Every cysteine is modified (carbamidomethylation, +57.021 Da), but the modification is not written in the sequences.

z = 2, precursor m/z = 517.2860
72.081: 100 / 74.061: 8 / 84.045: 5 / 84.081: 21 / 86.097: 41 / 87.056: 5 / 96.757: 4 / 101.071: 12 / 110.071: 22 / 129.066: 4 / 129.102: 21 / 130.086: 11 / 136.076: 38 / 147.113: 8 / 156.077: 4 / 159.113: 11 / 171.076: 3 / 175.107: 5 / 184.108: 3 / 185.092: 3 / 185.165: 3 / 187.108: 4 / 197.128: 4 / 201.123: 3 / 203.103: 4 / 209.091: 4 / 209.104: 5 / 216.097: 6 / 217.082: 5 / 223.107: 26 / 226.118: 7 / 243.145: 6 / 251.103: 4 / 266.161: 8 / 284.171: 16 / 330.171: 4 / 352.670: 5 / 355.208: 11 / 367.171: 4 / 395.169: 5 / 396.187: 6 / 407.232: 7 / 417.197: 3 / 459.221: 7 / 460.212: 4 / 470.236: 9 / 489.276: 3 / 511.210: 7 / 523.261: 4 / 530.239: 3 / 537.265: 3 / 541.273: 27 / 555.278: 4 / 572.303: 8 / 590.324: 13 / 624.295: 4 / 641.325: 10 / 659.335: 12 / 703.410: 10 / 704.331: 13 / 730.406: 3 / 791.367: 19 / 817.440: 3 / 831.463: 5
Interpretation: TTQITTNVR
Probability correct: 98%
Alternative assignments: none
Formula: C42H76N14O16; Calculated mass: 1032.5564 Da; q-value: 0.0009; From protein: Uncharacterized protein (TRIADDRAFT_59528, B3S5W2); Residues the ladder does not order: T6-R9
Labelled peaks:
72.081: 100 Imm-V / 74.061: 8 a1 / 84.045: 5 Imm-Q-NH3 / 84.081: 21 unknown / 86.097: 41 Imm-L/I / 87.056: 5 Imm-N / 96.757: 4 unknown / 101.071: 12 Imm-Q / 110.071: 22 unknown / 129.066: 4 unknown / 129.102: 21 unknown / 130.086: 11 unknown / 136.076: 38 unknown / 147.113: 8 unknown / 156.077: 4 unknown / 159.113: 11 unknown / 171.076: 3 unknown / 175.107: 5 a2 / 184.108: 3 unknown / 185.092: 3 b2-H2O / 185.165: 3 unknown / 187.108: 4 unknown / 197.128: 4 unknown / 201.123: 3 unknown / 203.103: 4 b2 / 209.091: 4 unknown / 209.104: 5 unknown / 216.097: 6 unknown / 217.082: 5 unknown / 223.107: 26 unknown / 226.118: 7 unknown / 243.145: 6 unknown / 251.103: 4 unknown / 266.161: 8 unknown / 284.171: 16 unknown / 330.171: 4 unknown / 352.670: 5 unknown / 355.208: 11 unknown / 367.171: 4 unknown / 395.169: 5 unknown / 396.187: 6 unknown / 407.232: 7 y7-H2O^2+ / 417.197: 3 unknown / 459.221: 7 unknown / 460.212: 4 unknown / 470.236: 9 unknown / 489.276: 3 y4 / 511.210: 7 unknown / 523.261: 4 unknown / 530.239: 3 unknown / 537.265: 3 unknown / 541.273: 27 unknown / 555.278: 4 unknown / 572.303: 8 unknown / 590.324: 13 y5 / 624.295: 4 unknown / 641.325: 10 unknown / 659.335: 12 unknown / 703.410: 10 y6 / 704.331: 13 unknown / 730.406: 3 unknown / 791.367: 19 unknown / 817.440: 3 unknown / 831.463: 5 y7
Probably mixed in: NKTDISVSYADAHK (3+), giving 147.113: y1 | 243.145: b2 | 284.171: y2 | 355.208: y3 | 459.221: b4 | 470.236: y4 | 541.273: y5 | 572.303: b5 | 659.335: b6 | 704.331: y6 | 791.367: y7

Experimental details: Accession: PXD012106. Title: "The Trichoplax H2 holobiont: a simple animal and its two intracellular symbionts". The biological source of the sample is Trichoplax sp. H2. Experimental condition: material: whole animals. Proteolysis: trypsin. Spectra from Q Exactive, fragmentation method HCD.